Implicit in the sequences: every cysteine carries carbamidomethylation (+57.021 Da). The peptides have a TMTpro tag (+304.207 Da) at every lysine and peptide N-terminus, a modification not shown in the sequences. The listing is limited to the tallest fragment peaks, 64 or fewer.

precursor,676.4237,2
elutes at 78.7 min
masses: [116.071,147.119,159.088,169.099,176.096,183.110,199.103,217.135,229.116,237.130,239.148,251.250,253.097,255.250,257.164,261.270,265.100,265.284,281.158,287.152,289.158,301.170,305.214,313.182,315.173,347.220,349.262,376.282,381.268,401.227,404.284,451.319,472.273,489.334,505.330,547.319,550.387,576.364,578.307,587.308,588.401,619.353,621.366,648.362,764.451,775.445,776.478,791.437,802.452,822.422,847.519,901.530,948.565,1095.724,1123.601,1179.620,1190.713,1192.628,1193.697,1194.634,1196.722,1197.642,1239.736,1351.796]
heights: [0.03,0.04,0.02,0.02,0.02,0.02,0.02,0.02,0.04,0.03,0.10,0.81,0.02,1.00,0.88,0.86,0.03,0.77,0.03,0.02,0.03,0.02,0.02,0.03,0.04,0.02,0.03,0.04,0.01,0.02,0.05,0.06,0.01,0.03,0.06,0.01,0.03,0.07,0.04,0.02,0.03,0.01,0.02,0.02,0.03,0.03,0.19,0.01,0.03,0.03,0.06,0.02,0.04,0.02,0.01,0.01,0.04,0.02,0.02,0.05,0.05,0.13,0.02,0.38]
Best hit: VTAPEVK (high, 90%)
Theoretical neutral mass: 1350.8368 Da | Mass error: -2.9 ppm | Order taken from the database: P4-E5
What each peak is:
451.32: y1
550.39: y2
776.48: y4
847.52: y5
948.57: y6
404.28: b1
505.33: b2
576.36: b3
901.53: b6
305.21: tag ion

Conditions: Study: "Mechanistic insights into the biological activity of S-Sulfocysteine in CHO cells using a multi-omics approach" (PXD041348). The analysed material came from Cricetulus griseus. The study examines how S-sulfocysteine, a cysteine derivative used in feeds, is taken up and metabolized by antibody-producing CHO-K1 GS cells during a fed-batch process. Cells fed cysteine or S-sulfocysteine were sampled over culture days for metabolomics and TMT-based proteomics. These runs are high-pH fractions of one TMT-multiplexed day-10 proteome sample. Sample conditions: run type: fraction series; strain: CHO-K1 GS; material: cells; extract: tryptic peptides, high pH reversed-phase fraction; fraction: fraction 3. Protease for the digest: trypsin. Spectra from timsTOF Pro.